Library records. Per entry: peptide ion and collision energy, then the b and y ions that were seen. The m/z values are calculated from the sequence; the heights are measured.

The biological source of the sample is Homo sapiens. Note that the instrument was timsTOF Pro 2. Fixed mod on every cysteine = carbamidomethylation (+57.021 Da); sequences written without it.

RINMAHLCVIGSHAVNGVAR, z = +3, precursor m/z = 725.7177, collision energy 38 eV
• 258.1416 → 310 [b4^2]
• 345.2245 → 518 [y3]
• 362.1896 → 528 [b6^2]
• 384.2354 → 399 [b3]
• 402.2459 → 409 [y4]
• 412.2303 → 688 [y8^2]
• 418.7316 → 481 [b7^2]
• 455.7463 → 606 [y9^2]
• 484.2570 → 590 [y10^2]
• 498.7469 → 999 [b8^2]
• 516.2889 → 264 [y5]
• 540.7991 → 606 [y11^2]
• 548.2811 → 569 [b9^2]
• 586.3130 → 362 [b5]
• 590.3333 → 487 [y12^2]
• 604.8232 → 450 [b10^2]
• 615.3573 → 854 [y6]
• 633.3339 → 352 [b11^2]
• 670.3486 → 585 [y13^2]
• 676.8499 → 414 [b12^2]
• 686.3944 → 305 [y7]
• 723.3719 → 248 [b6]
• 726.8906 → 523 [y14^2]
• 780.8979 → 399 [b14^2]
• 795.4201 → 388 [y15^2]
• 823.4533 → 890 [y8]
• 830.4321 → 352 [b15^2]
• 830.9387 → 476 [y16^2]
• 836.4559 → 445 [b7]
• 887.4536 → 383 [b16^2]
• 910.4854 → 295 [y9]
• 967.5068 → 254 [y10]
• 996.4866 → 217 [b8]
• 1001.0171 → 305 [b19^2]
• 1080.5908 → 502 [y11]
• 1095.5551 → 264 [b9]
• 1208.6390 → 368 [b10]
• 1265.6605 → 388 [b11]
• 1339.6899 → 166 [y13]
• 1452.7740 → 321 [y14]

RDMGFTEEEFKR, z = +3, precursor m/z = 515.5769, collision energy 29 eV
• 225.6448 → 642 [y3^2]
• 303.2139 → 564 [y2]
• 419.2087 → 616 [y6^2]
• 450.2823 → 739 [y3]
• 460.1973 → 688 [b4]
• 469.7325 → 882 [y7^2]
• 543.2667 → 675 [y8^2]
• 579.3250 → 545 [y4]
• 607.2657 → 720 [b5]
• 708.3134 → 460 [b6]
• 708.3675 → 474 [y5]
• 837.3560 → 480 [b7]
• 837.4101 → 584 [y6]
• 938.4578 → 999 [y7]
• 966.3986 → 642 [b8]
• 1095.4412 → 383 [b9]
• 1142.5476 → 324 [y9]

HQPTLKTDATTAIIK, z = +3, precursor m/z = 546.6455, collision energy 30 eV
• 266.1248 → 424 [b2]
• 444.3181 → 508 [y4]
• 461.2431 → 654 [b8^2]
• 464.2252 → 279 [b4]
• 531.3137 → 296 [y10^2]
• 545.3657 → 292 [y5]
• 577.3093 → 389 [b5]
• 597.8093 → 44 [b11^2]
• 633.3279 → 742 [b12^2]
• 638.3796 → 296 [y12^2]
• 646.4134 → 181 [y6]
• 686.9059 → 999 [y13^2]
• 689.8699 → 583 [b13^2]
• 705.4042 → 376 [b6]
• 717.4505 → 667 [y7]
• 750.9352 → 570 [y14^2]
• 806.4519 → 102 [b7]
• 832.4775 → 305 [y8]
• 933.5251 → 424 [y9]
• 1061.6201 → 261 [y10]
• 1265.6484 → 252 [b12]

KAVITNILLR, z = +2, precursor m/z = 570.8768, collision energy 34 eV
• 288.2030 → 364 [y2]
• 299.2078 → 446 [b3]
• 412.2918 → 446 [b4]
• 628.4141 → 119 [y5]
• 729.4617 → 999 [y6]
• 842.5458 → 811 [y7]
• 853.5505 → 251 [b8]
• 941.6143 → 371 [y8]
• 1012.6514 → 440 [y9]

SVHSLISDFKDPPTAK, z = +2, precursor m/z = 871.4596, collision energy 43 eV
• 324.1666 → 549 [b3]
• 411.1987 → 909 [b4]
• 513.3031 → 999 [y5]
• 524.2827 → 738 [b5]
• 628.3301 → 783 [y6]
• 637.3668 → 837 [b6]
• 724.3988 → 522 [b7]
• 756.4250 → 423 [y7]
• 839.4258 → 702 [b8]
• 903.4935 → 396 [y8]
• 986.4942 → 549 [b9]
• 1105.5524 → 225 [y10]
• 1114.5891 → 306 [b10]
• 1218.6365 → 486 [y11]
• 1229.6161 → 612 [b11]
• 1326.6688 → 369 [b12]
• 1331.7206 → 531 [y12]
• 1418.7526 → 549 [y13]

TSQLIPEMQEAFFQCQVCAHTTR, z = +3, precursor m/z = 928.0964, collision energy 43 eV
• 317.1456 → 660 [b3]
• 430.2296 → 407 [b4]
• 514.2732 → 351 [y4]
• 543.3137 → 771 [b5]
• 640.3665 → 55 [b6]
• 745.3410 → 389 [y6]
• 844.4094 → 290 [y7]
• 900.4495 → 327 [b8]
• 972.4680 → 130 [y8]
• 1007.4401 → 487 [y16^2]
• 1071.9613 → 351 [y17^2]
• 1120.4877 → 999 [y18^2]
• 1132.4987 → 438 [y9]
• 1177.0298 → 364 [y19^2]
• 1233.5718 → 302 [y20^2]
• 1260.5573 → 450 [y10]
• 1407.6256 → 68 [y11]
• 1554.6941 → 321 [y12]
• 1625.7312 → 111 [y13]

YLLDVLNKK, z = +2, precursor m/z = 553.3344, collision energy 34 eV
• 277.1547 → 716 [b2]
• 389.2507 → 427 [y3]
• 390.2387 → 347 [b3]
• 502.3347 → 323 [y4]
• 505.2657 → 433 [b4]
• 601.4032 → 525 [y5]
• 716.4301 → 999 [y6]
• 717.4182 → 485 [b6]
• 829.5142 → 543 [y7]
• 942.5983 → 214 [y8]